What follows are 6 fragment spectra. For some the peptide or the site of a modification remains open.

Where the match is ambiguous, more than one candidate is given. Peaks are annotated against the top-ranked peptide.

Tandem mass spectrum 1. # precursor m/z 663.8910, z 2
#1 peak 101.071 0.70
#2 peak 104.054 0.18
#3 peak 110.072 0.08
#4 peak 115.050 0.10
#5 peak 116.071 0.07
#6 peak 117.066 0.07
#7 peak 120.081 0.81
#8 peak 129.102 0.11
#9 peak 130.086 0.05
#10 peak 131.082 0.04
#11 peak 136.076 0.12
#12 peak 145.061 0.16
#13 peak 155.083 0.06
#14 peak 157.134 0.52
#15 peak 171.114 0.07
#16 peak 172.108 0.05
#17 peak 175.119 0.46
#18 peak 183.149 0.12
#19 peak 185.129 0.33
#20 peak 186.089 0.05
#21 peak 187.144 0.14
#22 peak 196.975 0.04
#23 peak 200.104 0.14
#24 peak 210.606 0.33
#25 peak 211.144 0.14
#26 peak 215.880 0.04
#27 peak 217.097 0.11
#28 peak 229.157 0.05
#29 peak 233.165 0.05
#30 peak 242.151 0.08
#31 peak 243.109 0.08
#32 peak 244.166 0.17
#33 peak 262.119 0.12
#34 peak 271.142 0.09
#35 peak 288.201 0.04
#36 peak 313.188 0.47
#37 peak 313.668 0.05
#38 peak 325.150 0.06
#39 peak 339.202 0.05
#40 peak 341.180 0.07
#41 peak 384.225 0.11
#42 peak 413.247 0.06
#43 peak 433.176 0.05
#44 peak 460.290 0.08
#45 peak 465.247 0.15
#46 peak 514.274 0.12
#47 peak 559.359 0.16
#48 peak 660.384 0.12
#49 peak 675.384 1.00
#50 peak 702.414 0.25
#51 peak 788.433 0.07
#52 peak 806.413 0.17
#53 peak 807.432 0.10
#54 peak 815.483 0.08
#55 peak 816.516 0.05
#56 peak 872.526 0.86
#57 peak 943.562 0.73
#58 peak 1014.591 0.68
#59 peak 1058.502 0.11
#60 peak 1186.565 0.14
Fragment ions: immonium Q 101.071, a2 157.134, internal GL 171.114, internal QA-CO 172.108, y1 175.119, b2 185.129, internal QA 200.104, internal LQ 242.151, internal QAA 271.142, y2 288.201, b3 313.188, b4 384.225, y4 460.290, y5 559.359, y6 702.414, y7 815.483, y8 872.526, y9 943.562, y10 1014.591
Matches: {"ALQAAGLE[Methyl]VTAIR": "90%"}
Cleavages seen: 10 of 12; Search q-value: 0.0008

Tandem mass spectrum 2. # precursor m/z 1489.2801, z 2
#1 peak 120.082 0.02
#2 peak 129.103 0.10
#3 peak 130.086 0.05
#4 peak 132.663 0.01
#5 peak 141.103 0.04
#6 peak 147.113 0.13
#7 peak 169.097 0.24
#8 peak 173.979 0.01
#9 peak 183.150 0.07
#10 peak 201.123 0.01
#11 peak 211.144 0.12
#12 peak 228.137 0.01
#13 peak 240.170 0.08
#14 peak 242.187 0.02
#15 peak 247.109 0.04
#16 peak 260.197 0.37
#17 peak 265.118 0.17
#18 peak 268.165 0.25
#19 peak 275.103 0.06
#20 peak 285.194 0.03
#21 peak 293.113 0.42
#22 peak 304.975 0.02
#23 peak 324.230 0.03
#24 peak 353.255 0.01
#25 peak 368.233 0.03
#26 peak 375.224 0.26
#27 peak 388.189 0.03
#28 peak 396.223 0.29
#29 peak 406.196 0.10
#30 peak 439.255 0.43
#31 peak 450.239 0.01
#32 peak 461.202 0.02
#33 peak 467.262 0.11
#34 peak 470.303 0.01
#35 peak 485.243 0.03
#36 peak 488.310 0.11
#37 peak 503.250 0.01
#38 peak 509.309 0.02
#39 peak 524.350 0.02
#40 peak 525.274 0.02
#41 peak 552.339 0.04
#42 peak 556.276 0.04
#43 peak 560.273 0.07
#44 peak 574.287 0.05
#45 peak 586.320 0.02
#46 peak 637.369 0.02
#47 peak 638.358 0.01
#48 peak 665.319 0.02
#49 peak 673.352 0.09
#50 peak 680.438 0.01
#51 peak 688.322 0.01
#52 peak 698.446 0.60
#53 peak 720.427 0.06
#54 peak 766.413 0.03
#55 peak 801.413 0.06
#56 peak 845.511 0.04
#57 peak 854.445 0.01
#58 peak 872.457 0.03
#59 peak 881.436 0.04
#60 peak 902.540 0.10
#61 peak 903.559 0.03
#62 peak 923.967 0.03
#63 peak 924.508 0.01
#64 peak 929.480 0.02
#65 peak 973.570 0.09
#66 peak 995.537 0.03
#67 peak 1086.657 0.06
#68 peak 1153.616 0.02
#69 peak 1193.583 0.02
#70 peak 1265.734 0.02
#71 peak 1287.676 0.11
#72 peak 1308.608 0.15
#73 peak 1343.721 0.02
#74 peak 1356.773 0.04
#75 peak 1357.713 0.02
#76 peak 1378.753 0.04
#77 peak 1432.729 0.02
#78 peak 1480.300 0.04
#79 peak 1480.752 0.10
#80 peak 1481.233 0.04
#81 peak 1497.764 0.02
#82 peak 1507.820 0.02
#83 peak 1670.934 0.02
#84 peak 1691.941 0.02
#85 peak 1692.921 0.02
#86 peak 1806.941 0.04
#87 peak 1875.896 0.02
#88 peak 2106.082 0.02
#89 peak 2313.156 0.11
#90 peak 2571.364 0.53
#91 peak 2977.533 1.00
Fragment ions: immonium F 120.082, y1-H2O 129.103, y1-NH3 130.086, internal PA-CO 141.103, y1 147.113, internal PA 169.097, internal IP-CO 183.150, internal IP 211.144, y2-H2O 242.187, y2 260.197, a2 265.118, internal PAV 268.165, b2-H2O 275.103, b2 293.113, internal PLI 324.230, y3 375.224, b3-H2O 388.189, internal PAVQ 396.223, b3 406.196, internal PLID 439.255, internal PAVQA 467.262, y4-H2O 470.303, b4-H2O 485.243, y4 488.310, b4 503.250, internal PLIDI 552.339, b5-H2O 556.276, b5 574.287, b6 673.352, y6-H2O 680.438, y6 698.446, b7 801.413, y7 845.511, b8-H2O 854.445, b8 872.457, y8 902.540, b9 929.480, y9 973.570, y10 1086.657, y13 1356.773, parent-NH3++ 1480.752, y14 1507.820, y16 1691.941, y17 1806.941, y20 2106.082, parent 2977.533
Matches: {"EYIPAVQAGLEDALENGVLAGFPLIDIK with a sodium ion in place of a proton (+21.982 Da) (unlocalised)": "90%"}

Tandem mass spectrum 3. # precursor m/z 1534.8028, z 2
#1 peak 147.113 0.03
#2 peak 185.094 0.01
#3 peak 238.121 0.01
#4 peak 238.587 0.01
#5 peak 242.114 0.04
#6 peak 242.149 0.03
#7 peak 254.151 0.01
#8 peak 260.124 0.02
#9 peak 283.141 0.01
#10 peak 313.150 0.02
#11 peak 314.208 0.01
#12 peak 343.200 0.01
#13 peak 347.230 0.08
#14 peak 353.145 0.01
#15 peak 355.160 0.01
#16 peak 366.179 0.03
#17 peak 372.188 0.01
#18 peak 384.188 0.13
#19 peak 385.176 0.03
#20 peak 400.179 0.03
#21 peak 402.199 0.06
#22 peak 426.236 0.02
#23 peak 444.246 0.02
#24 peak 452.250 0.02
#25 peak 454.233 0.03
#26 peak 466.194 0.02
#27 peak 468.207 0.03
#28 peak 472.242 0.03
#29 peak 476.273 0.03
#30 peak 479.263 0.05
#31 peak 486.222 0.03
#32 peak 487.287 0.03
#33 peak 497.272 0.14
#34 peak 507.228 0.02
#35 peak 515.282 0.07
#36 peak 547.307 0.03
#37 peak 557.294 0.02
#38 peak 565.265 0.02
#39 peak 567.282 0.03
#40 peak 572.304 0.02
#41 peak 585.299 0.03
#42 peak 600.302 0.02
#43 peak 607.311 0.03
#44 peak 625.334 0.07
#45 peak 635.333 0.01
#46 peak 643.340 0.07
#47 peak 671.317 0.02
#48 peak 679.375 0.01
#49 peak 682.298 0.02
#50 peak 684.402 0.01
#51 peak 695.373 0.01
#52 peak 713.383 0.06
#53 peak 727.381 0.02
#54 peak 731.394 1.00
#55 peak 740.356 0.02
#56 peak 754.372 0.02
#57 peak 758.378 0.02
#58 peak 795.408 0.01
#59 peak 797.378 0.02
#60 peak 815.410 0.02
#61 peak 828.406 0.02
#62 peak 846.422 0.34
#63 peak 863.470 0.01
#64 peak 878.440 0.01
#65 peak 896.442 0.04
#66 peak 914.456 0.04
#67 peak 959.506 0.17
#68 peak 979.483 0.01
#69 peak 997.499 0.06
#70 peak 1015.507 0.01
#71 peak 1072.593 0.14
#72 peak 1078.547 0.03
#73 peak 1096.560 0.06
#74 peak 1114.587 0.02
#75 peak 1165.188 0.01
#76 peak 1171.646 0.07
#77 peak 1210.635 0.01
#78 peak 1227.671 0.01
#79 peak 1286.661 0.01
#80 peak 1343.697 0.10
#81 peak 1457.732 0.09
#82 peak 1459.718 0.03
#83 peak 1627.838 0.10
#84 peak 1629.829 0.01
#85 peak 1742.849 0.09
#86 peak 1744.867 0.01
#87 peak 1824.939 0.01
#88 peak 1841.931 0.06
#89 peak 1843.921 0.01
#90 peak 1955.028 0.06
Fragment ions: y1 147.113, internal PS 185.094, internal TGT-H2O 242.114, internal IQ 242.149, internal TGT 260.124, b4-H2O 283.141, internal TVI 314.208, internal TIQ 343.200, y3 347.230, b5-H2O 384.188, b5 402.199, y4 476.273, internal PSAET 486.222, a6 487.287, b6-H2O 497.272, b6 515.282, y5 547.307, b7-H2O 625.334, b7 643.340, y7-H2O 713.383, y7 731.394, b8-H2O 740.356, b8 758.378, b9-H2O 797.378, y8-H2O 828.406, y8 846.422, b10-H2O 896.442, b10 914.456, y9 959.506, b11-H2O 997.499, b11 1015.507, y10 1072.593, b12-H2O 1096.560, b12 1114.587, y11 1171.646, b13-NH3 1210.635, b13 1227.671, y13 1343.697, y14 1457.732, y16 1627.838, y18-NH3 1824.939, y18 1841.931, y19 1955.028
Matches: {"AATGTIQN[Deamidated]GVTVIVDGINGDVIIDPSAETVK": "98%"}
Cleavages seen: 20 of 30; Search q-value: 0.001

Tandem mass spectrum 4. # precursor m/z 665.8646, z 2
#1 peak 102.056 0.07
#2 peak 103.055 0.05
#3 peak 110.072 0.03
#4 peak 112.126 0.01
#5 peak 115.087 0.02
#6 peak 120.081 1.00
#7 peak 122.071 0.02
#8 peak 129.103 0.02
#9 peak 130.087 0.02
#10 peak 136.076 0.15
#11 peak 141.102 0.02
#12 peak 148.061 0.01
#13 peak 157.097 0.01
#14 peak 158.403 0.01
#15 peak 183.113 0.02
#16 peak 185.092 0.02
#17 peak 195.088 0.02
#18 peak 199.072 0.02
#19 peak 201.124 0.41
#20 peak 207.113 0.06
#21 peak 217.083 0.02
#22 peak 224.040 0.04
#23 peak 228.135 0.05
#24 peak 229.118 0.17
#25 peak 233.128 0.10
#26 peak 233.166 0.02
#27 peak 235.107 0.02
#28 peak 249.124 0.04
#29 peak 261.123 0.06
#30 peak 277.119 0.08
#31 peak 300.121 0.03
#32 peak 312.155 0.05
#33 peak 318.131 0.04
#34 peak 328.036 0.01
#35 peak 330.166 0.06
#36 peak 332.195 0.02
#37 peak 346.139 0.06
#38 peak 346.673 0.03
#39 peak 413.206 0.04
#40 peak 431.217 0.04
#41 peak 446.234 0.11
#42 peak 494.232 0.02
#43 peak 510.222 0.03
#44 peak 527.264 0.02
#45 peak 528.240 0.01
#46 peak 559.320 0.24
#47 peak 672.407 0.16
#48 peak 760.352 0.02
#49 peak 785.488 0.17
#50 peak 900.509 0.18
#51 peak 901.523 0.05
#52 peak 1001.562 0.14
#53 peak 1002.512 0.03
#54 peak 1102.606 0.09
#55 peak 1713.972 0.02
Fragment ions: internal TD-H2O 199.072, a2 201.124, internal TD 217.083, internal IN 228.135, b2 229.118, internal TTD-H2O 300.121, b3-H2O 312.155, internal TTD 318.131, b3 330.166, y2 332.195, b4-H2O 413.206, b4 431.217, y3 446.234, b5-H2O 528.240, y4 559.320, y5 672.407, y6 785.488, y7 900.509, y8 1001.562, y9 1102.606
Matches: {"DLTTDLIINE[Methyl]R[Methyl]": "90%"}
Cleavages seen: 8 of 10

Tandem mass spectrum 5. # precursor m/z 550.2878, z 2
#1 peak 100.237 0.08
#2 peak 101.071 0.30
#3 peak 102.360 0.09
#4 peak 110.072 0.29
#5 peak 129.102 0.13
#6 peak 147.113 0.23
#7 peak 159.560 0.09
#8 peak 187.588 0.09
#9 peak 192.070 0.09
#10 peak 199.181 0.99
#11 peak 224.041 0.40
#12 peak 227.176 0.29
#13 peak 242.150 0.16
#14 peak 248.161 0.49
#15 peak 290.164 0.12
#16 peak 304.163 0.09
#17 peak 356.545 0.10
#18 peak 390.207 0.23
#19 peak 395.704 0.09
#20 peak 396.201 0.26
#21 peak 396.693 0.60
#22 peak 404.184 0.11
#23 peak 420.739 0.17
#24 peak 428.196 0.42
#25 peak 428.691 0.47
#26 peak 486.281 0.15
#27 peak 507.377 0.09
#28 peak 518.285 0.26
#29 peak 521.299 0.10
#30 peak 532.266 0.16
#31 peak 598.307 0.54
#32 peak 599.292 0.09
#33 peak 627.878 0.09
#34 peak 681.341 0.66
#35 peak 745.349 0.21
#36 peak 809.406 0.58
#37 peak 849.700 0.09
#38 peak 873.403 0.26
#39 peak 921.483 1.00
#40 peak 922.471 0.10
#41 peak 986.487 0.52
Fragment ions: immonium Q 101.071, immonium H 110.072, a2 199.181, b2 227.176, y3 390.207, y7-H2O++ 428.196, y7-NH3++ 428.691, y5 598.307, y6-CH4SO 681.341, y6 745.349, y7-CH4SO 809.406, y7 873.403, y8 986.487
Matches: {"ILQM[Oxidation]HANSR[Methyl]": "85%"}
Cleavages seen: 5 of 8; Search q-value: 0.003

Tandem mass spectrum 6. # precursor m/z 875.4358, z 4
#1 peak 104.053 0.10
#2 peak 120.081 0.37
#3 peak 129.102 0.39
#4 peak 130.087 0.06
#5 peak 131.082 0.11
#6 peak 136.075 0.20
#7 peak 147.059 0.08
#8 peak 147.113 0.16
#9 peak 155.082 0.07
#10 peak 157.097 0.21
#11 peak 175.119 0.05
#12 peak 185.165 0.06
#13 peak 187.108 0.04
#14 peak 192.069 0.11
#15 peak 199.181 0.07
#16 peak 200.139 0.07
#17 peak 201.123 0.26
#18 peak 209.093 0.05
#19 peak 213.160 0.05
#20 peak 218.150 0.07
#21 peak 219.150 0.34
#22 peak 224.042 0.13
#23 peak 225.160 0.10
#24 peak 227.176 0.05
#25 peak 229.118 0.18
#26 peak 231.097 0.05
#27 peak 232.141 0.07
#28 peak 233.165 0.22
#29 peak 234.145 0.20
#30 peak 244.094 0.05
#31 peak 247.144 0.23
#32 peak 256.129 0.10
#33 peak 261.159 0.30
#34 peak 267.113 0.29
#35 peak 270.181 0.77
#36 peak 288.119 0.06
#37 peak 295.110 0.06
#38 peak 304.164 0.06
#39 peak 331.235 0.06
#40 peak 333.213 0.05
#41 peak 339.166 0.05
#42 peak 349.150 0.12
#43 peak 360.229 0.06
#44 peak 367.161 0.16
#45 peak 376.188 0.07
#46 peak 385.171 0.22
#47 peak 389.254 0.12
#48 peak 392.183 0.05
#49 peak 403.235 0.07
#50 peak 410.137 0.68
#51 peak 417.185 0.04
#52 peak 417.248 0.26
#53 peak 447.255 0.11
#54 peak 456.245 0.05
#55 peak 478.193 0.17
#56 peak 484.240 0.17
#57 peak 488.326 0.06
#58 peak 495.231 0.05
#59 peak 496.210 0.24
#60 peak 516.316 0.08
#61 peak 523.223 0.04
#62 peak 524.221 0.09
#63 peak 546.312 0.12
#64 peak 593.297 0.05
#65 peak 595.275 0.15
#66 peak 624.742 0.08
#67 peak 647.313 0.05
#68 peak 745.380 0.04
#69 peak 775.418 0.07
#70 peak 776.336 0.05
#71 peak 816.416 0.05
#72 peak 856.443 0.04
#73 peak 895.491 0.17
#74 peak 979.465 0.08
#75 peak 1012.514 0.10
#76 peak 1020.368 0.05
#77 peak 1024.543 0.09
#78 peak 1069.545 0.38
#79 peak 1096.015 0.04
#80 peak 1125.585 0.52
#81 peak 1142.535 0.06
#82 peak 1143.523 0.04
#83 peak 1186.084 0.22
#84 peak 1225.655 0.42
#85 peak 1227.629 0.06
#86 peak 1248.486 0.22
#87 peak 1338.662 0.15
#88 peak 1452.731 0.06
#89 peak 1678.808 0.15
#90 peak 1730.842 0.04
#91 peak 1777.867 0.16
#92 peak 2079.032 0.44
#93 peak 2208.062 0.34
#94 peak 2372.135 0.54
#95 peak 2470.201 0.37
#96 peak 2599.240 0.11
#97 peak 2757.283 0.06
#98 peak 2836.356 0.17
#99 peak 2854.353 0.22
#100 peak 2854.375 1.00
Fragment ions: immonium M 104.053, immonium F 120.081, a2 129.102, y1-NH3 130.087, immonium Y 136.075, y1 147.113, internal PG 155.082, b2 157.097, internal VI-CO 185.165, internal VS 187.108, internal VE-CO 201.123, internal VI 213.160, internal FV-CO 219.150, internal VE 229.118, internal TE 231.097, internal IF-CO 233.165, y2 234.145, internal FV 247.144, internal PGT 256.129, internal IF 261.159, b3 270.181, internal GTE 288.119, y3 333.213, internal VIF 360.229, internal FVE 376.188, internal EPGT 385.171, a4 389.254, internal EVY 392.183, b4 417.248, y4 447.255, internal PGTEV 484.240, a5 488.326, b5 516.316, y16+++ 593.297, y20-NH3++ 1096.015, y21++ 1186.084, y12-NH3 1338.662, y15 1678.808, y16 1777.867, y19 2079.032, y20 2208.062, y22 2470.201, y23 2599.240, y25 2757.283, b26-H2O 2836.356, b26 2854.353, y26 2854.375
Matches: {"GVIFVEPGTEVYEGMIVGEHNRDN[Ammonia-loss]DLVVNVSK": "35%", "GVIFVEPGTEVYEGMIVGEHN[Ammonia-loss]RDNDLVVNVSK": "35%"}

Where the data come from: Organism of origin: Bacillus subtilis subsp. subtilis str. 168. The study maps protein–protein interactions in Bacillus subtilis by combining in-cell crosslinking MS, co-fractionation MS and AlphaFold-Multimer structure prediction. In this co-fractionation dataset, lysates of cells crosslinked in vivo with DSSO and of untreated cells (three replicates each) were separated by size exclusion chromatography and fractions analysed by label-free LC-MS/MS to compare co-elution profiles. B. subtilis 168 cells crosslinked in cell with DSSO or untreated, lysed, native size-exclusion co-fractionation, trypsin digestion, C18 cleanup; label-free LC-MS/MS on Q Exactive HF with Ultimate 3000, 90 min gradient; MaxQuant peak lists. Digestion enzyme: trypsin.